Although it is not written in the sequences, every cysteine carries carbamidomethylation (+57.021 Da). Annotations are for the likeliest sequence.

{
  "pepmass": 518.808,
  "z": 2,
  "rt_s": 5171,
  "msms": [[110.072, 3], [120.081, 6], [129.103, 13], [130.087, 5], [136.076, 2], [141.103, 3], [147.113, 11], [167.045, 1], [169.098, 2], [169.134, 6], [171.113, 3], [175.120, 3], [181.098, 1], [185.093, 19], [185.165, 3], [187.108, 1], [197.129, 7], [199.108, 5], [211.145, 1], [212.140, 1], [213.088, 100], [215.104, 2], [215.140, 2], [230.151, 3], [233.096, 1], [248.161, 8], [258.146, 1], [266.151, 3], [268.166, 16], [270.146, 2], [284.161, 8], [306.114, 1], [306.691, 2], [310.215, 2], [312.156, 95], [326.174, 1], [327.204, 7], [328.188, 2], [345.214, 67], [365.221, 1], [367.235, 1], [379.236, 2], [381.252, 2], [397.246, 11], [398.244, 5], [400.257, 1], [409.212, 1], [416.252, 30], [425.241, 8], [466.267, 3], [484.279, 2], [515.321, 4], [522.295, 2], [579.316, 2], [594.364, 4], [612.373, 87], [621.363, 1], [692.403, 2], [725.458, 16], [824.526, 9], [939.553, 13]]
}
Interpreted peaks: y1 (147.11) | y2 (248.16) | y3 (345.21) | y4 (416.25) | y5 (515.32) | y6 (612.37) | y6++ (306.69) | y7 (725.46) | y8 (824.53) | y9 (939.55) | b2 (213.09) | b3 (312.16) | b4 (425.24) | b5 (522.30) | b6 (621.36) | b7 (692.40) | y1-H2O (129.10) | y1-NH3 (130.09) | y2-H2O (230.15) | y3-H2O (327.20) | y3-NH3 (328.19) | y4-H2O (398.24) | y6-H2O (594.36) | a2 (185.09) | a3 (284.16) | a4 (397.25) | internal AP-CO (141.10) | internal AP (169.10) | internal PV-CO (169.13) | internal VA (171.11) | internal PT-H2O (181.10) | internal DV-CO (187.11) | internal PV (197.13) | internal PT (199.11) | internal IP (211.15) | internal DV (215.10) | internal PVA (268.17) | internal APT (270.15) | internal VIP (310.22) | internal PVAP (365.22) | internal IPVA (381.25) | internal PVAPT (466.27)
Potential peptides:
  PDVIPVAPTK [high]
Modifications: none | Calculated monoisotopic mass: 1035.5964 Da | Intensity explained: 94% | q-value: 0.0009 | Protein: Uncharacterized protein (101745703, A0A8R2AF86) | Location: 15-24 | Taxon: Bombyx mori | Peptide ends: one end was not made by the enzyme

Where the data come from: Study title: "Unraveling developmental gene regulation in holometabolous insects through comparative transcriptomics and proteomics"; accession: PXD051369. The sample comes from Bombyx mori. Sample conditions: material: whole animal; time: pupa, day 3 post-pupation; stage: pupa. Peptides were produced with trypsin as the protease. For these measurements the instrument was Orbitrap Exploris 480 and fragmentation was done by HCD.